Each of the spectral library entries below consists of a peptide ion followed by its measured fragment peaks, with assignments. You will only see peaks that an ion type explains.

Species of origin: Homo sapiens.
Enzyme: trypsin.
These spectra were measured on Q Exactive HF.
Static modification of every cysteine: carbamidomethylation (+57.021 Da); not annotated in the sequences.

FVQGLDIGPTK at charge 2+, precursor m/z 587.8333
* 84.046:30 <immonium Q-NH3>
* 84.082:24 <immonium K-NH3>
* 86.098:29 <immonium L/I>
* 101.072:7 <immonium Q>
* 120.082:100 <immonium F>
* 127.088:4 <internal GP-CO>
* 129.103:21 <y1-H2O>
* 130.087:11 <y1-NH3>
* 143.119:4 <internal GL-CO>
* 147.114:12 <y1>
* 155.082:2 <internal GP>
* 158.093:4 <internal QG-CO>
* 171.114:2 <internal GL>
* 186.088:2 <internal QG>
* 200.140:2 <internal VQ-CO>
* 219.151:35 <a2>
* 228.135:2 <internal VQ>
* 247.145:3 <b2>
* 248.162:3 <y2>
* 256.130:3 <internal GPT>
* 286.140:2 <internal GLD>
* 299.173:3 <internal QGL>
* 345.215:12 <y3>
* 384.225:3 <y4-H2O>
* 402.237:26 <y4>
* 414.201:3 <internal QGLD>
* 455.756:5 <y9-H2O(2+)>
* 515.322:11 <y5>
* 630.343:4 <y6>
Probability: 99%